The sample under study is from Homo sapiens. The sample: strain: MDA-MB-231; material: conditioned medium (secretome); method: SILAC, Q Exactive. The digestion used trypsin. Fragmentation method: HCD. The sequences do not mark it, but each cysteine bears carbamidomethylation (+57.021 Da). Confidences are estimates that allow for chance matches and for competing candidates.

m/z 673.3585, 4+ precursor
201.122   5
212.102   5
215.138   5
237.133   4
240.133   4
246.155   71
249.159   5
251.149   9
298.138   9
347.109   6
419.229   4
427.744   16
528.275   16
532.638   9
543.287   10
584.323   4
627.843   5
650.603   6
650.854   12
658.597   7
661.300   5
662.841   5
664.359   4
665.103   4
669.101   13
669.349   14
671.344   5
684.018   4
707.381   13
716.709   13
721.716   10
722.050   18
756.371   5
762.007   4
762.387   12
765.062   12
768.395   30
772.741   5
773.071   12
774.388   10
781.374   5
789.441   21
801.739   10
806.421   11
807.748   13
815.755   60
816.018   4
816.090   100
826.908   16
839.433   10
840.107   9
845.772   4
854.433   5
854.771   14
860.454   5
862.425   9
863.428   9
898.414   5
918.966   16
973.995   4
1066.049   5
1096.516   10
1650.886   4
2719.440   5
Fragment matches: y2 +AR = 246.16 | y5 +PAE = 543.29 | y7 +GA = 671.34 | y8 +P = 768.40 | y9 +A = 839.43 | y11 +PC = 1096.52 | y15^2 = 762.39 | y16^2 +E = 826.91 | y17^2 +A = 862.43 | y18^2 +L = 918.97 | y20^3 +GR = 684.02 | y21^3 +L = 721.72 | y23^3 +EE = 807.75 | b4 = 528.28 | b7^2 +LGR = 427.74 | b10^2 +LAE = 584.32 | b11^2 +S = 627.84 | b20^3 = 716.71 | b22^3 +PA = 772.74 | b23^3 +E = 815.76 | b7-NH3^2 = 419.23 | b14-NH3^2 = 789.44 | b20-NH3^2 = 1066.05 | parent-NH3^4 = 669.10 | int(SL) = 201.12 | int(APA) = 240.13 | int(PAE) = 298.14 | parent-NH3^4 13C = 669.35 | y21^3 13C = 722.05 | b22^3 13C = 773.07 | b23^3 13C = 816.09
Suggested sequence: LREELGRLAESLARPCAPGAPAEAR
Estimated confidence: near certain
Mods: only the fixed ones
Molecular formula: C113H192N38O36S
Precursor mass error: -1.2 ppm
Intensity explained: 71%
Cleavages seen: 15 of 24
Protein match: Pentraxin-related protein PTX3 (PTX3, P26022)
Species: Homo sapiens